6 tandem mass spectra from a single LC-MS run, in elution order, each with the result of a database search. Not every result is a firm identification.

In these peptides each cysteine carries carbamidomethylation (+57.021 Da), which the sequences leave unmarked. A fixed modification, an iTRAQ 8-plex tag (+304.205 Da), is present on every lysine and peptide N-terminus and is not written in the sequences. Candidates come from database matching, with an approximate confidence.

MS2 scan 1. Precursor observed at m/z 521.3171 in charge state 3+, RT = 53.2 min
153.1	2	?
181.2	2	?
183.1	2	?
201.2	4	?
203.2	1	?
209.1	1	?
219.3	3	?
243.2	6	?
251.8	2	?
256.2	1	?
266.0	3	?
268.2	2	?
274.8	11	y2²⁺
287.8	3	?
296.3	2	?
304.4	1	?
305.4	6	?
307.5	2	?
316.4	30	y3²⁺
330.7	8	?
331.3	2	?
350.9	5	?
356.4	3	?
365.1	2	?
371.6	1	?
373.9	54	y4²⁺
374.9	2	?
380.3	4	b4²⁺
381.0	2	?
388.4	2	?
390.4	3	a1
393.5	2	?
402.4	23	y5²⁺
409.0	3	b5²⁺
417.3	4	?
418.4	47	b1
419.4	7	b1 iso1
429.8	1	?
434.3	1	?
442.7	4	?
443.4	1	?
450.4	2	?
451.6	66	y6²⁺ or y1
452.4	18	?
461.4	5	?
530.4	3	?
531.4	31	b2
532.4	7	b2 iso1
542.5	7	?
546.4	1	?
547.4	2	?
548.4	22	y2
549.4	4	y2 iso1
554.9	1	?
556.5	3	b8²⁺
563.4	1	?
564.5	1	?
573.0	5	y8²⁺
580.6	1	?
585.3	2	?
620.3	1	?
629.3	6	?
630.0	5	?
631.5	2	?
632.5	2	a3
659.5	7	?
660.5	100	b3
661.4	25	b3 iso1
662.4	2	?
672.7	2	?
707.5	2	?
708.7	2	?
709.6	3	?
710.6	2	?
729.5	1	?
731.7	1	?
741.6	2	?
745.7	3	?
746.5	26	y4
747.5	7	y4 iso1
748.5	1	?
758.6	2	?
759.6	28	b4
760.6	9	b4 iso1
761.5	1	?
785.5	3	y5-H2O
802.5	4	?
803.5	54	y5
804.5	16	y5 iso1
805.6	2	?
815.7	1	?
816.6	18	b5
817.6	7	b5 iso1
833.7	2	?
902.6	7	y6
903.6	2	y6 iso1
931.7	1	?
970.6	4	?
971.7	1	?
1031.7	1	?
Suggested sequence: IIEVGDT[Dehydrated]PK (confidence 85%)

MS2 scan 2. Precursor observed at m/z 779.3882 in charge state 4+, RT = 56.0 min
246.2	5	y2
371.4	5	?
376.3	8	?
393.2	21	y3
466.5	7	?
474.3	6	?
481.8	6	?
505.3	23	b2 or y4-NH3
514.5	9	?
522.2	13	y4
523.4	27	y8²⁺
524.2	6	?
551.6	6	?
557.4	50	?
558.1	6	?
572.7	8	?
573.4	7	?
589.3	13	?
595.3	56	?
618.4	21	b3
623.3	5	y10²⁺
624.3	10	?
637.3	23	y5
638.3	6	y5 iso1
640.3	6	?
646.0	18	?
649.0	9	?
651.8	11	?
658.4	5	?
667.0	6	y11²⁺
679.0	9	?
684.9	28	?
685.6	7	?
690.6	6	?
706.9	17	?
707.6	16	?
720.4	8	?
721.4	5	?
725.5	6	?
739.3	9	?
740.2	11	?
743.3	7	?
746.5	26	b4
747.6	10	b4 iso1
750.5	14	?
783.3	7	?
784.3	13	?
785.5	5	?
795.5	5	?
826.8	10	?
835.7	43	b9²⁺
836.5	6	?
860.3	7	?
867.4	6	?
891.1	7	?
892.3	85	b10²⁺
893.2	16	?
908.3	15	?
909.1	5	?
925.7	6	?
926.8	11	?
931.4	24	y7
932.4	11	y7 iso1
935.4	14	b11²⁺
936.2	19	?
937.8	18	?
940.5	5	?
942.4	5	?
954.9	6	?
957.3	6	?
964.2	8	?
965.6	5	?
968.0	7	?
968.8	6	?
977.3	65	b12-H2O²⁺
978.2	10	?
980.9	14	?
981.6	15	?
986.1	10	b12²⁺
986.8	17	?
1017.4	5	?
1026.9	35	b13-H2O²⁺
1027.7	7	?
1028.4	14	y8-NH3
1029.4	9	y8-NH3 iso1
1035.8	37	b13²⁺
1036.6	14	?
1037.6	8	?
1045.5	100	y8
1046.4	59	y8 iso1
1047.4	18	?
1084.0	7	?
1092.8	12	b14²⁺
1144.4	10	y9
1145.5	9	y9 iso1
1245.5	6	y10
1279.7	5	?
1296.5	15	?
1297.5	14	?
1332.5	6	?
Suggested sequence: AEIQSM[Oxidation]KQELSTVNMM[Dioxidation]DEFAR (confidence 60%) / AEIQSM[Oxidation]KQELSTVNM[Dioxidation]MDEFAR (confidence 30%)
Localization is not certain.

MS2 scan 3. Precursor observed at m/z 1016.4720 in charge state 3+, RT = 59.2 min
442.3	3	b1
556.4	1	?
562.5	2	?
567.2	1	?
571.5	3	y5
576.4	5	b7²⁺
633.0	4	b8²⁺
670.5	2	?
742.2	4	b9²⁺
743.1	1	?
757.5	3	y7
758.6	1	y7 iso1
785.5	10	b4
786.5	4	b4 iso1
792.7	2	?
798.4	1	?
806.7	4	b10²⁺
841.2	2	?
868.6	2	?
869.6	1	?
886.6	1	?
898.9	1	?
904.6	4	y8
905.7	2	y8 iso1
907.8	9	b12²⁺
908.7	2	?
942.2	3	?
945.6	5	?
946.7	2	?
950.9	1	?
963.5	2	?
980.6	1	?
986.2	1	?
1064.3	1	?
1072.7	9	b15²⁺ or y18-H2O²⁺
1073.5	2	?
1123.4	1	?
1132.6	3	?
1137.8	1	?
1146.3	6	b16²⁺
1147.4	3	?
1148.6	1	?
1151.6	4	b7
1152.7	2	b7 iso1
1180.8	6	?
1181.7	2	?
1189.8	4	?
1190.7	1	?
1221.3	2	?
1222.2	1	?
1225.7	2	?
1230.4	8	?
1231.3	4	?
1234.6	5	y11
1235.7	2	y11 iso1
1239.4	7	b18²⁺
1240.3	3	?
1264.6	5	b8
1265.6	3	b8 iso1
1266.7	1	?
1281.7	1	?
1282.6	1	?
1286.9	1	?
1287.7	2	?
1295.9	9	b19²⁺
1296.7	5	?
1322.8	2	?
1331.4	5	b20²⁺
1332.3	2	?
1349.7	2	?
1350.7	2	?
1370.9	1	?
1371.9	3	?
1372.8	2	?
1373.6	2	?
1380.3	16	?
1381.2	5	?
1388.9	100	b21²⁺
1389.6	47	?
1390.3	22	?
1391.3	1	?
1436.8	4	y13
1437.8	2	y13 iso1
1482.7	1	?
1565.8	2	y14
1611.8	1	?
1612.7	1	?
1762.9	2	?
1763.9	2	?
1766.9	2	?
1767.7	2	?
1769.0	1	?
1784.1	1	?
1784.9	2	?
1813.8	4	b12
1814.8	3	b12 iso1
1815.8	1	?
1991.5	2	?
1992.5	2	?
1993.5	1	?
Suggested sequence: HNNDTQHIW[Dioxidation]ESDSNEFSVIADPR (confidence 90%)

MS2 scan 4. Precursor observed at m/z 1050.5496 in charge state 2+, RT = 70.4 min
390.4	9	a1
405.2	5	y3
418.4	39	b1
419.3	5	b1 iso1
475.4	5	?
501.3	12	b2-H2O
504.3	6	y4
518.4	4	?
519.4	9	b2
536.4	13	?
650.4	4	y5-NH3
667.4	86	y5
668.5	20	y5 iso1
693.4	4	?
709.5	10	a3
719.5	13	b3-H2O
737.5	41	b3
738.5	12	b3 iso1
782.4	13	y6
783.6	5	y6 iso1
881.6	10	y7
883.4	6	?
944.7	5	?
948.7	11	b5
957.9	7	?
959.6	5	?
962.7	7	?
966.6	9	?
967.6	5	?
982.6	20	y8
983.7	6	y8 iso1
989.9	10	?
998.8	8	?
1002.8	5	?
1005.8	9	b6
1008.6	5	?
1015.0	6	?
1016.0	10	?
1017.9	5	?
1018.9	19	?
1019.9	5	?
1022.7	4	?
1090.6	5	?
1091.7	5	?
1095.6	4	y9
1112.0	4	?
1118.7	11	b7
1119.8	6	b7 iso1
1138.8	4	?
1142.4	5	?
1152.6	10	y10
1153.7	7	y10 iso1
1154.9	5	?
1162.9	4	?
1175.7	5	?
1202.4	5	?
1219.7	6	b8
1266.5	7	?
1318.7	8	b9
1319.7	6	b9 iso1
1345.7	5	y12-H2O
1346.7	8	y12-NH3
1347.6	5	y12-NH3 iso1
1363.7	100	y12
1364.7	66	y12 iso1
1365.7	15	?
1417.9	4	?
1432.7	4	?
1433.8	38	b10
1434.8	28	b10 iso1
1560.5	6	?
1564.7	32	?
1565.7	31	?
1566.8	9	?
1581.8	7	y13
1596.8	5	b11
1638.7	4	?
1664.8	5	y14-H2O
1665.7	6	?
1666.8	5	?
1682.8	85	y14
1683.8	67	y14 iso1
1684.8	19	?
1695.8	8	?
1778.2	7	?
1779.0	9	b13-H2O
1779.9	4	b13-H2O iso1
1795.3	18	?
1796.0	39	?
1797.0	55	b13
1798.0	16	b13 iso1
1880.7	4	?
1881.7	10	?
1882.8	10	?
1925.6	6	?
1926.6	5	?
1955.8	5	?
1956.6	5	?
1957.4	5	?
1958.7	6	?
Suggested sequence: ITW[Dioxidation]PNGLTVDYVTER (confidence 90%)

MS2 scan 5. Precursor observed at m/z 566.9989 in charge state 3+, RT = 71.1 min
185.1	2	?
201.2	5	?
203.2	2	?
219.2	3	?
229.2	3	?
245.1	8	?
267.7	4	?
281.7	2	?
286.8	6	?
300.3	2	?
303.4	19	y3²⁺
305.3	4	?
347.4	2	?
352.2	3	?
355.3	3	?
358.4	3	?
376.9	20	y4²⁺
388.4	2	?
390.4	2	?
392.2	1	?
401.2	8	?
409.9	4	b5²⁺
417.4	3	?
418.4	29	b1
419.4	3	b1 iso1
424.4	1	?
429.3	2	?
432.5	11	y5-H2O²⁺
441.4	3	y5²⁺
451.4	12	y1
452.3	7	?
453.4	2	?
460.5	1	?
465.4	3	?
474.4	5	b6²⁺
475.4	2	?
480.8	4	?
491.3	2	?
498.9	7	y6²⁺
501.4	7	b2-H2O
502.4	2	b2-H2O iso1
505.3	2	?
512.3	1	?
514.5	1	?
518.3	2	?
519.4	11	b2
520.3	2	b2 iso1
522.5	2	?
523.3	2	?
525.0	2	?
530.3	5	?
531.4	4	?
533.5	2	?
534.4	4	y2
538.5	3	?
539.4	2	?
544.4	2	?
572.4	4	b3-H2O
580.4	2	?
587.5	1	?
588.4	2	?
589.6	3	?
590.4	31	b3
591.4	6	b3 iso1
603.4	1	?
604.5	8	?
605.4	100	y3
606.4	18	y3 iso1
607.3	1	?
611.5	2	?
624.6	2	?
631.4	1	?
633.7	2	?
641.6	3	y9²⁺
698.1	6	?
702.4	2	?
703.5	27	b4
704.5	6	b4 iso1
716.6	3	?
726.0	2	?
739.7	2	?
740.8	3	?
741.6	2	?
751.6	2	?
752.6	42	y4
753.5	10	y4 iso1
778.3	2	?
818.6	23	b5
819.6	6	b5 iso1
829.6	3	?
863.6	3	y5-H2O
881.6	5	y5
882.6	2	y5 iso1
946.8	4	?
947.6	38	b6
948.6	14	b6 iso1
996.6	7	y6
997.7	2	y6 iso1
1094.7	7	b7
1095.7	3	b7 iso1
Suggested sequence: ITALDEFAT[Dehydrated]K (confidence 90%)

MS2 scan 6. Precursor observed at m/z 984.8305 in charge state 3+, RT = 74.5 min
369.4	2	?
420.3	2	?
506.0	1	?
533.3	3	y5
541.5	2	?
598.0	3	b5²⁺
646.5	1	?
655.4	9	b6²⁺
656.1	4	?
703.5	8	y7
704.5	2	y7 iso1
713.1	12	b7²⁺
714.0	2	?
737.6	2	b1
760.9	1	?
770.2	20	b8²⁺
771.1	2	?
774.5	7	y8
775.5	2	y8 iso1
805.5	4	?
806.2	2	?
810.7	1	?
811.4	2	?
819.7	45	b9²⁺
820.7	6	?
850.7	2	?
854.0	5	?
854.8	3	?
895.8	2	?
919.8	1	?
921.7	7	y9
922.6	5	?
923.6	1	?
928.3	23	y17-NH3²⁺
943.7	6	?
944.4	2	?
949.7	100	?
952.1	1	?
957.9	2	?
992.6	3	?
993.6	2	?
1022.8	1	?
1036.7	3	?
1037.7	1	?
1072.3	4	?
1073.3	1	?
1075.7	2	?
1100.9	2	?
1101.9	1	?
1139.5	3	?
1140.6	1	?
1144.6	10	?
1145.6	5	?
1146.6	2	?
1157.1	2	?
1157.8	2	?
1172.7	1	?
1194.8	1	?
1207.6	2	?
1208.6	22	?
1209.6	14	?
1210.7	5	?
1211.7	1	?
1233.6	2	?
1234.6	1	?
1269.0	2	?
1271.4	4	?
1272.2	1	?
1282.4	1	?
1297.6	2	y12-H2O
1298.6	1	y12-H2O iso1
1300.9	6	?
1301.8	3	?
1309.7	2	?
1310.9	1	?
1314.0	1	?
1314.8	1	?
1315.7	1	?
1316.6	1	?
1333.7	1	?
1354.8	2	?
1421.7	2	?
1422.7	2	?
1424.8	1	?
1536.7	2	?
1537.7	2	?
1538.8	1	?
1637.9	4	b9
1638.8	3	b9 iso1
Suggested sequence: KICALDDNVCM[Dioxidation]AFAGLTADAR (confidence 90%)

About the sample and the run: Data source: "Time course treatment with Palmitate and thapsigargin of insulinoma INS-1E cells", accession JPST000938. This one is from Rattus rattus. Proteins digested, iTRAQ 8-plex labelled, pooled, fractionated by liquid chromatography (fractions each run separately), analysed by LC-MS/MS on LTQ Orbitrap Velos. Recorded for this sample: material: INS-1E insulinoma cells; strain: INS-1E. Proteins were cut into peptides with trypsin. Acquisition details: instrument LTQ Orbitrap Velos, fragmentation CID. Fragments were measured at unit resolution, so match them within 0.5 m/z.